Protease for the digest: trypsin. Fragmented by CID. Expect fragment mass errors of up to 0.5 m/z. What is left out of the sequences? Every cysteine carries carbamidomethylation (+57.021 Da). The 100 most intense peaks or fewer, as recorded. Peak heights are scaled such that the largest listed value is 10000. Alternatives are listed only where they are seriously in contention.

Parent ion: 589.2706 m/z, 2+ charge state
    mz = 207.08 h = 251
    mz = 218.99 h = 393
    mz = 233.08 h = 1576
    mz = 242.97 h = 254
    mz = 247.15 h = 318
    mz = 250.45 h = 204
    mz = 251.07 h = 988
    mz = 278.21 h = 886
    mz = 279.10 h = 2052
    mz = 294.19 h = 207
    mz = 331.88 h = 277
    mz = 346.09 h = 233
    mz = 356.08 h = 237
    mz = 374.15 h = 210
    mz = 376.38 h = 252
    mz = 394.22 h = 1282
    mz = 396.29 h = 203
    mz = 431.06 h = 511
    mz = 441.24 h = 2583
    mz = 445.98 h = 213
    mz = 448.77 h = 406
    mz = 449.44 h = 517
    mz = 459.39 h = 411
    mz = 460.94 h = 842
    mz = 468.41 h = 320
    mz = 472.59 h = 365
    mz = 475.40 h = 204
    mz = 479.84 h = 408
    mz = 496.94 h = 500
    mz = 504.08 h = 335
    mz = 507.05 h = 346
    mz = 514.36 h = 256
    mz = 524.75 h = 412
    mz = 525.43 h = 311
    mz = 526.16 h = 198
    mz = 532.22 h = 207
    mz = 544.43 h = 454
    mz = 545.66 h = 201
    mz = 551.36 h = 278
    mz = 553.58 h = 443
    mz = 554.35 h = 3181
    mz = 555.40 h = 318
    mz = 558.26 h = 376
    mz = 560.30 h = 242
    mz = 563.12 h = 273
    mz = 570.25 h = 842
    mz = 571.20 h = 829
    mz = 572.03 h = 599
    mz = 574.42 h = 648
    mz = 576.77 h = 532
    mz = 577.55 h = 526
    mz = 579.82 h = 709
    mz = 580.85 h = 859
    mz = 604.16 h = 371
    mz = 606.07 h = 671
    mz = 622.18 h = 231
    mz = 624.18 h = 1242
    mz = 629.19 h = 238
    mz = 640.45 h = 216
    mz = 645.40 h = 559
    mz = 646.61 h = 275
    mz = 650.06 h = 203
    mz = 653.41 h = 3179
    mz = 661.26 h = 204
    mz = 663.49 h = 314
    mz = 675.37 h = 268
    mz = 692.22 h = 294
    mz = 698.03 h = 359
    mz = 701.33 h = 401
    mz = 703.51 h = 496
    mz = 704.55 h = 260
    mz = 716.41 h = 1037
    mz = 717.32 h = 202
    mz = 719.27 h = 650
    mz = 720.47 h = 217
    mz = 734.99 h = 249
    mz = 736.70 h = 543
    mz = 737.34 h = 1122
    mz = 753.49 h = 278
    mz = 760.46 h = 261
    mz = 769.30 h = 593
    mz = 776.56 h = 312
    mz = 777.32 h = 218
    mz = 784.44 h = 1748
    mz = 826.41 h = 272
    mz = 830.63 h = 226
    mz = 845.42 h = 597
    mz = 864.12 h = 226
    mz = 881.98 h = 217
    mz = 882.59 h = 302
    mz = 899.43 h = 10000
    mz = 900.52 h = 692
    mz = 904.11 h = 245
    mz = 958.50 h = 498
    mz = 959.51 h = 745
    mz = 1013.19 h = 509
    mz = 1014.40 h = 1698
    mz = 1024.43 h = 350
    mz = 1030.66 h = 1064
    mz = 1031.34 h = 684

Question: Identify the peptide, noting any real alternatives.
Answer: YDDMVLYMK
ID confidence: 99%
Close rivals: none found

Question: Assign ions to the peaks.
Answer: a2 (251.07), y2 (278.21), b2 (279.10), b3 (394.22), y3 (441.24), y4 (554.35), y4 iso1 (555.40), b5 (624.18), y5 (653.41), b6 (737.34), y6 (784.44), y7 (899.43), y8 (1014.40)

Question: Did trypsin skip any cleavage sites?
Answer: None.